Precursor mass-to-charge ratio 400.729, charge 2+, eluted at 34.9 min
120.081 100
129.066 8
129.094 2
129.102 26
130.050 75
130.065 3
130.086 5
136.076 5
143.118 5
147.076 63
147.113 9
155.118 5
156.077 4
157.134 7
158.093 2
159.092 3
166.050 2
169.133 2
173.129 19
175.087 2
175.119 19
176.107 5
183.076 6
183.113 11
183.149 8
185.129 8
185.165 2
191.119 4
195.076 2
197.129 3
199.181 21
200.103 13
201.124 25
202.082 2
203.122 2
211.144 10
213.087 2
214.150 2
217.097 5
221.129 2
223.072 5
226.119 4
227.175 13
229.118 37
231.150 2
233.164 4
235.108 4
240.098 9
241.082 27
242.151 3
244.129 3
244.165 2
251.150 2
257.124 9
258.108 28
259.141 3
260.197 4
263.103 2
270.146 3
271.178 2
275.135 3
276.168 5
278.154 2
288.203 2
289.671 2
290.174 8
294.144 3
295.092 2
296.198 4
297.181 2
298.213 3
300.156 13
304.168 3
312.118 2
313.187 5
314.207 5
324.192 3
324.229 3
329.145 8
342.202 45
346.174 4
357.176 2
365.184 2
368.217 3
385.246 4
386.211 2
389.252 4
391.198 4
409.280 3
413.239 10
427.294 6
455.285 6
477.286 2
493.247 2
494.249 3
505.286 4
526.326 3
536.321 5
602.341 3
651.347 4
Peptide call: LDLIAQQ
Conf.: 45%
Alternatives: IDLIAQQ 45%
Peak identities (best match): y(1)-H2O at 129.066, y(1)-NH3 at 130.050, y(1) at 147.076, a(2) at 201.124, b(2) at 229.118, y(2)-H2O at 257.124, y(2)-NH3 at 258.108, y(2) at 275.135, internal LIA at 298.213, internal IAQ at 313.187, a(3) at 314.207, b(3)-H2O at 324.192, y(3)-NH3 at 329.145, b(3) at 342.202, y(3) at 346.174, internal DLIA at 413.239, a(4) at 427.294, b(4) at 455.285, b(5) at 526.326

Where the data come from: The sample was taken from Mus musculus. Recorded for this sample: material: kidney mitochondrial membranes; genotype: wild type; health: healthy; time: age 4-5 weeks. The protein sample was treated with trypsin for digestion. Instrument = Q Exactive HF; fragmentation = HCD.